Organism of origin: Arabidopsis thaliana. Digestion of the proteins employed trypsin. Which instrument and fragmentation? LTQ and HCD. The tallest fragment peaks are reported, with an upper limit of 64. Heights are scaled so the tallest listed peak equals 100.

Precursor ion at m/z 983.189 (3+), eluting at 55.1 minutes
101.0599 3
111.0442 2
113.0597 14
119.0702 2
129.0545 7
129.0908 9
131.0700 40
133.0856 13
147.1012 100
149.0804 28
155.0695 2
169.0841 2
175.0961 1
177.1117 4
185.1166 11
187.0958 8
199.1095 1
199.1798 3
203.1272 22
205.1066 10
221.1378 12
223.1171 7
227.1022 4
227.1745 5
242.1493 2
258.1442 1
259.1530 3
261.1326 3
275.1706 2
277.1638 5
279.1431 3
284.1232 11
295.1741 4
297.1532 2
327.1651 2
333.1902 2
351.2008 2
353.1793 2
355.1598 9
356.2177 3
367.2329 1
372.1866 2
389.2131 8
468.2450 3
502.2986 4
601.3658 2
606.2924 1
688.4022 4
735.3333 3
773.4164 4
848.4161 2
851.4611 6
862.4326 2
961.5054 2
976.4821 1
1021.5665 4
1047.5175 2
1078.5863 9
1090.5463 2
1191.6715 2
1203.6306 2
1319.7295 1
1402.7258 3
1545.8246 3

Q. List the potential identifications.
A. LLEPVYM[Oxidation]VEIQAPEGALGGIYSVLNQK, probability 99%

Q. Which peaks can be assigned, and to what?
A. 275.1706: y2, 389.2131: y3, 502.2986: y4, 601.3658: y5, 688.4022: y6, 851.4611: y7, 1021.5665: y9, 1078.5863: y10, 1191.6715: y11, 1319.7295: y13, 1545.8246: y15, 773.4164: y15^2, 227.1745: b2, 356.2177: b3, 862.4326: b7, 961.5054: b8, 1090.5463: b9, 1203.6306: b10, 1402.7258: b12, 258.1442: y2-NH3, 372.1866: y3-NH3, 199.1798: a2